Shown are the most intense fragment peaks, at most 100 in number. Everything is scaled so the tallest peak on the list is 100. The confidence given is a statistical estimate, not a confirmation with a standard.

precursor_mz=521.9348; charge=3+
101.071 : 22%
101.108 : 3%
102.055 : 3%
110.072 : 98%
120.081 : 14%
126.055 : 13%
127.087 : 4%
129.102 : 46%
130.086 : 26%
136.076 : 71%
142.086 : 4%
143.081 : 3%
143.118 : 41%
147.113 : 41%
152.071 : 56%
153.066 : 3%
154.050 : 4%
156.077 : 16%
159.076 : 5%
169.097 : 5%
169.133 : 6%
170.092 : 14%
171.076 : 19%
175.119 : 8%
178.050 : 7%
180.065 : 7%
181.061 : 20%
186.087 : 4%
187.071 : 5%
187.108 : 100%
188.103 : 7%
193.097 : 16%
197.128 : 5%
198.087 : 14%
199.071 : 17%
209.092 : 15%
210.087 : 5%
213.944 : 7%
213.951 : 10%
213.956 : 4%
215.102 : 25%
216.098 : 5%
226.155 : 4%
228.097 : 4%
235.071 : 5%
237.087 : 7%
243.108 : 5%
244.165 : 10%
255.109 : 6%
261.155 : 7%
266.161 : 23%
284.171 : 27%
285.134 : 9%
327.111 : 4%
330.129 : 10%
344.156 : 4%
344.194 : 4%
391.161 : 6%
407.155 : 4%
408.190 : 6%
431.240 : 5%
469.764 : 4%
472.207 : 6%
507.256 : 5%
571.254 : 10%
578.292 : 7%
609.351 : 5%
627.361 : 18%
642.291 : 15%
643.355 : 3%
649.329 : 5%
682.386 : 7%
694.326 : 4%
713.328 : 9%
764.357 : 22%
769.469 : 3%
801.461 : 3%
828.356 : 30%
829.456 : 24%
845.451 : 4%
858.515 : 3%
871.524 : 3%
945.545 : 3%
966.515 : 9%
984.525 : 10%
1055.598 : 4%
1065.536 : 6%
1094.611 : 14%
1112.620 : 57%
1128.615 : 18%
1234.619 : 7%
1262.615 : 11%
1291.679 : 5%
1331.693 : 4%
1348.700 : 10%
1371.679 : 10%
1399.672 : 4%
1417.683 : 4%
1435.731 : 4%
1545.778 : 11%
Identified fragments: no assignments
Ranking: unknown
Observed mass: 1562.783 Da

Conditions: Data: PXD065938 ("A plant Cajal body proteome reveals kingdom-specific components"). Species sampled: Nicotiana benthamiana. Recorded for this sample: material: leaf; extract: streptavidin-enriched biotinylated proteins; treatment: biotin labelling; method: Q Exactive HF, top7; pooled peak list. Proteolytic enzyme: trypsin. These are deconvoluted peaks, so an ion of higher charge, the precursor included, can appear at its 1+ m/z.